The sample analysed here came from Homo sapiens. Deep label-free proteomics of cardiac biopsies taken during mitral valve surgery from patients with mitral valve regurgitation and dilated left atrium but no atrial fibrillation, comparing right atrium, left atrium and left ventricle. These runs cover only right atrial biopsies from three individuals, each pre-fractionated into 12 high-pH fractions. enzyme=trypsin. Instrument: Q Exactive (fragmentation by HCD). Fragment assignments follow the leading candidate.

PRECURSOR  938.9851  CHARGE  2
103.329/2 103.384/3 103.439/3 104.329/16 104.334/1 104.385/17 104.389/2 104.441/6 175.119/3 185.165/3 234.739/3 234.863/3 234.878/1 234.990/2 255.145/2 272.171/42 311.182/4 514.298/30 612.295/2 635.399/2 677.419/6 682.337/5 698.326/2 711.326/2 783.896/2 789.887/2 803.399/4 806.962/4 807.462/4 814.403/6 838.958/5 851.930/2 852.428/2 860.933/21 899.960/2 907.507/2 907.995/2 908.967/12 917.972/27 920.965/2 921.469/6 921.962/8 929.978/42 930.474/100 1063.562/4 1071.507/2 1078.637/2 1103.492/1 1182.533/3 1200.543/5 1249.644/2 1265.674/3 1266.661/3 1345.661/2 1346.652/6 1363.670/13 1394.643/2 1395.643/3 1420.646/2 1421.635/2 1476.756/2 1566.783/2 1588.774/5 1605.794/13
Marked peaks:
- y1, 175.12
- y2, 272.17
- y4, 514.30
- y7, 814.40
- y10, 1071.51
- y11, 1200.54
- y14, 1566.78
- y14++, 783.90
- b3, 311.18
- b6, 677.42
- b10, 1063.56
- b13, 1363.67
- b13++, 682.34
- b14, 1476.76
- b15, 1605.79
- b15++, 803.40
- b16++, 851.93
- y2-NH3, 255.15
- y5-NH3, 612.30
- y11-H2O, 1182.53
- b13-H2O, 1345.66
- b13-NH3, 1346.65
- b15-NH3, 1588.77
- p-H2O++, 929.98
- p-NH3++, 930.47
- b16++ isotope, 852.43
Match: GPRPIREAGEQGDIEPR [0.99]
PTMs: none | Calculated monoisotopic mass: 1875.9551 Da | Error: +0.3 ppm | Share of listed intensity explained: 62% | Cleavages seen: 8 of 16 | Protein match: Ras GTPase-activating protein-binding protein 1 (G3BP1, Q13283) | Residues: 315-331 | Order taken from the database: G1-R3, P4-R6, A8-E10, Q11-D13